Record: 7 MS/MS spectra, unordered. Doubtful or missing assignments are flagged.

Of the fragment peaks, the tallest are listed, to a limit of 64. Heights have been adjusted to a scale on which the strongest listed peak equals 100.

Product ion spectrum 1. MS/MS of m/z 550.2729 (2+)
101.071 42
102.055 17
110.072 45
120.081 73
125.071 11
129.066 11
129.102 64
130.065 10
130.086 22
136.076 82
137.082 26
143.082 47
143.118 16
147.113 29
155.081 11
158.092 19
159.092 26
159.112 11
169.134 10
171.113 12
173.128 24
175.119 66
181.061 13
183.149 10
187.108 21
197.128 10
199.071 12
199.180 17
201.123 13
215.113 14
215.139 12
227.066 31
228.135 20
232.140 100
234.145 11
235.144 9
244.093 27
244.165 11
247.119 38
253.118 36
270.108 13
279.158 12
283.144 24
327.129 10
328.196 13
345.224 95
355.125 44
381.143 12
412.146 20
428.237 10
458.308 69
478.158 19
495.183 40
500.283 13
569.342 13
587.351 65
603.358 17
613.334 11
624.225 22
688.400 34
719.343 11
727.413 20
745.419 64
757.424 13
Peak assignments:
175.119: y1
232.140: y2
345.224: y3
458.308: y4
587.351: y5
688.400: y6
745.419: y7
227.066: b2
355.125: b3
412.146: b4
158.092: y1-NH3
215.113: y2-NH3
328.196: y3-NH3
569.342: y5-H2O
727.413: y7-H2O
428.237: y8-H2O 2+
495.183: b5-H2O
624.225: b6-H2O
102.055: a1
199.071: a2
327.129: a3
143.118: internal-LG-CO
171.113: internal-LG
101.071: imm(Q)
Peptide candidates:
  ED[Dehydrated]QGTEILGR: likely
  E[Dehydrated]DQGTEILGR: long shot
The fragments leave the site open.
Measured neutral mass: 1098.531 Da

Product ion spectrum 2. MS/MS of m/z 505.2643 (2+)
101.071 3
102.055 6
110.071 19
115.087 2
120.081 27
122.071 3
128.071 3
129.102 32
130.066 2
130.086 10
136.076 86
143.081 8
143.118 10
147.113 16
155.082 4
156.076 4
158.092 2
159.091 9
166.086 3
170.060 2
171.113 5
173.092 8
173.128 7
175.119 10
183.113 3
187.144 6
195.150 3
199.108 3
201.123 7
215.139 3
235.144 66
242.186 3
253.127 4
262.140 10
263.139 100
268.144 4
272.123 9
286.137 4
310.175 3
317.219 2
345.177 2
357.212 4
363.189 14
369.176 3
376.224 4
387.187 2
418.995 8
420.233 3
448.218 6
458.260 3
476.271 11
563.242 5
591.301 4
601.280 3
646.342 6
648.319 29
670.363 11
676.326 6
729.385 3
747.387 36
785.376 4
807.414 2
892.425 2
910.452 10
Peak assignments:
147.113: y1
262.140: y2
363.189: y3
476.271: y4
591.301: y5
648.319: y6
747.387: y7
910.452: y8
263.139: b2
129.102: y1-H2O
130.086: y1-NH3
345.177: y3-H2O
458.260: y4-H2O
235.144: a2
187.144: internal-LT-CO
215.139: internal-LT
272.123: internal-VGN[Deamidated]
286.137: internal-GN[Deamidated]L
387.187: internal-GN[Deamidated]LT
136.076: imm(Y)
Peptide candidates:
  VYVGN[Deamidated]LTDK: near certain
Matched intensity: 66%
Backbone bonds with an ion: 8 of 8
Measured neutral mass: 1008.514 Da

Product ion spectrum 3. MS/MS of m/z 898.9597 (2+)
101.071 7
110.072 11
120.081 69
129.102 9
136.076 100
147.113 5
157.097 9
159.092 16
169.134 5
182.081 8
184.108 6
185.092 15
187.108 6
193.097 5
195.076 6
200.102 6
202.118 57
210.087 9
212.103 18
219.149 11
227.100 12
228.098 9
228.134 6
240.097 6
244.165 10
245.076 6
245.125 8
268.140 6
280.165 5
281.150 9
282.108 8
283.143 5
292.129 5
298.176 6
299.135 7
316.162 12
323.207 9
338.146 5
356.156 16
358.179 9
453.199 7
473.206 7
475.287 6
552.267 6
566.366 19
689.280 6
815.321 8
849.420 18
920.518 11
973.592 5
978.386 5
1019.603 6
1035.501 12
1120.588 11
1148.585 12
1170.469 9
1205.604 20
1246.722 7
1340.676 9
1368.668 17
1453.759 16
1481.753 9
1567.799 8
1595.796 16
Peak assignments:
147.113: y1
475.287: y4
920.518: y8
245.076: b2
129.102: y1-H2O
101.071: imm(Q)
120.081: imm(F)
136.076: imm(Y)
Peptide candidates:
  EDYQQ[Deamidated]LVFQGLSQLK: long shot
  EDYQ[Deamidated]QLVFQGLSQLK: long shot
  EDYQQLVFQGLSQLK via the M+1 peak: long shot
The extra dalton could be deamidation or an isotope peak.
Measured neutral mass: 1795.905 Da

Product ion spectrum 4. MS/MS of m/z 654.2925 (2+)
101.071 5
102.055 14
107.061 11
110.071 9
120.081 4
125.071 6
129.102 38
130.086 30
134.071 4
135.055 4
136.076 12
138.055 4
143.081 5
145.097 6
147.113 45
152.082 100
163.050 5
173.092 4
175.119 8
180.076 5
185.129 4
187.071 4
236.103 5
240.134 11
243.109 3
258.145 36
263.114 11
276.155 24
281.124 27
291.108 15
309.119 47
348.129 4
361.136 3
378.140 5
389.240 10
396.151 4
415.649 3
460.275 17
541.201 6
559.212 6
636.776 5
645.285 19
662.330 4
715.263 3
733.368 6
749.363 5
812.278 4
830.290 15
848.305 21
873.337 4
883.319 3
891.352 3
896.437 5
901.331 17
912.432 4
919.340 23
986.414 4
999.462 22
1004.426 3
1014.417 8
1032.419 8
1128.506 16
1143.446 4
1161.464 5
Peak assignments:
147.113: y1
276.155: y2
389.240: y3
460.275: y4
662.330: y6
749.363: y7
912.432: y8
999.462: y9
1128.506: y10
180.076: b1
309.119: b2
396.151: b3
559.212: b4
848.305: b7
919.340: b8
1032.419: b9
1161.464: b10
129.102: y1-H2O
130.086: y1-NH3
258.145: y2-H2O
291.108: b2-H2O
378.140: b3-H2O
541.201: b4-H2O
715.263: b6-H2O
830.290: b7-H2O
415.649: b7-H2O 2+
901.331: b8-H2O
1014.417: b9-H2O
1143.446: b10-H2O
152.082: a1
281.124: a2
891.352: a8
1004.426: a9
645.285: parent-H2O 2+
185.129: internal-AL
187.071: internal-DA
361.136: internal-SSDA
102.055: imm(E)
110.071: imm(H)
136.076: imm(Y)
Peptide candidates:
  [Acetyl]-HESYSSDALEK: very likely
Matched intensity: 83%
Backbone bonds with an ion: 9 of 10
Measured neutral mass: 1306.570 Da

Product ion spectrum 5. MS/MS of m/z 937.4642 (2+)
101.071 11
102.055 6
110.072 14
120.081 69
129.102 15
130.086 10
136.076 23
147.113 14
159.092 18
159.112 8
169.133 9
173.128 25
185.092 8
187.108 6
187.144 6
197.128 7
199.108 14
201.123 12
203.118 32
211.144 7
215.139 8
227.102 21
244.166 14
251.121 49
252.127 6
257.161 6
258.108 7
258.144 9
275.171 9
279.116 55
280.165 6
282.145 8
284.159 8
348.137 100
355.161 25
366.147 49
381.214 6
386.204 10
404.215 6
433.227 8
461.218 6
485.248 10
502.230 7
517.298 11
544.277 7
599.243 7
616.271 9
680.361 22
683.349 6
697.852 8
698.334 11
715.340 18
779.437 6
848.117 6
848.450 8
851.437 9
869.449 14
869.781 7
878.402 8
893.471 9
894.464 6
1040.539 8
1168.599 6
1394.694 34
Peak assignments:
147.113: y1
275.171: y2
404.215: y3
517.298: y4
680.361: y5
779.437: y6
893.471: y7
1040.539: y8
1168.599: y9
1394.694: y11
697.852: y11 2+
279.116: b2
366.147: b3
129.102: y1-H2O
130.086: y1-NH3
257.161: y2-H2O
258.144: y2-NH3
386.204: y3-H2O
348.137: b3-H2O
461.218: b4-H2O
251.121: a2
173.128: internal-SI-CO
199.108: internal-PE-CO
201.123: internal-SI
211.144: internal-IP
227.102: internal-PE
258.108: internal-EQ
355.161: internal-PEQ
502.230: internal-PEQF
616.271: internal-PEQFN
715.340: internal-PEQFNV
101.071: imm(Q)
102.055: imm(E)
120.081: imm(F)
136.076: imm(Y)
Peptide candidates:
  FMSIPEQFNVYLEQK via the M+1 peak: near certain
Matched intensity: 72%
Backbone bonds with an ion: 12 of 14
Measured neutral mass: 1872.914 Da (M+1 peak)

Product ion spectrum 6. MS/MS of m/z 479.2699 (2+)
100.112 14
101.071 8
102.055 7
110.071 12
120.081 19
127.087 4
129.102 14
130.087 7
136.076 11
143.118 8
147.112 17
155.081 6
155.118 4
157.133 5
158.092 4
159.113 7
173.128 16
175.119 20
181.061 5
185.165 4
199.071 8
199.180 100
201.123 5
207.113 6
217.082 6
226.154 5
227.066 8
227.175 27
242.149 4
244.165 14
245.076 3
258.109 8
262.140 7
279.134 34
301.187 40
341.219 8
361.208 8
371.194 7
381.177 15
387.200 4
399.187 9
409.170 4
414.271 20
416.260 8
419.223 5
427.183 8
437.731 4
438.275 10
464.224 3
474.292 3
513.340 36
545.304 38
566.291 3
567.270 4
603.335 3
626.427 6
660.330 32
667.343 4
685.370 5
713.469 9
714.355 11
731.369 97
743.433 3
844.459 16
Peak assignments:
147.112: y1
244.165: y2
301.187: y3
414.271: y4
513.340: y5
626.427: y6
245.076: b2
129.102: y1-H2O
130.087: y1-NH3
226.154: y2-H2O
227.066: b2-H2O
427.183: b4-H2O
102.055: a1
217.082: a2
Peptide candidates:
  EN[Deamidated]SIVIGPK: very likely
Matched intensity: 22%
Backbone bonds with an ion: 7 of 8
Measured neutral mass: 956.525 Da

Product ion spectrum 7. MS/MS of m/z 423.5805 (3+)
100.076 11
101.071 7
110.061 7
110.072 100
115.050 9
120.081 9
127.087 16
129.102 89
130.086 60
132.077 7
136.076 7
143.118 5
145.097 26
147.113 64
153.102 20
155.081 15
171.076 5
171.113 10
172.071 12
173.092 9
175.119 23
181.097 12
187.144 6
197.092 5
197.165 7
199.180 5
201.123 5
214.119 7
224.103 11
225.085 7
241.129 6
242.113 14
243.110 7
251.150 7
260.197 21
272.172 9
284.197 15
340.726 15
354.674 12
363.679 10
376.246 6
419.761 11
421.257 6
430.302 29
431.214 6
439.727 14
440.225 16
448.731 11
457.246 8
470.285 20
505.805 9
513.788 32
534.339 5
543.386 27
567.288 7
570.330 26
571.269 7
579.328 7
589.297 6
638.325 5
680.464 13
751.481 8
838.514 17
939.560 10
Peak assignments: no ion series assigned
Peptide candidates: none found
Measured neutral mass: 1267.720 Da

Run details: Sample: Drosophila melanogaster. Proteolysis: trypsin. Measured on Q Exactive (HCD).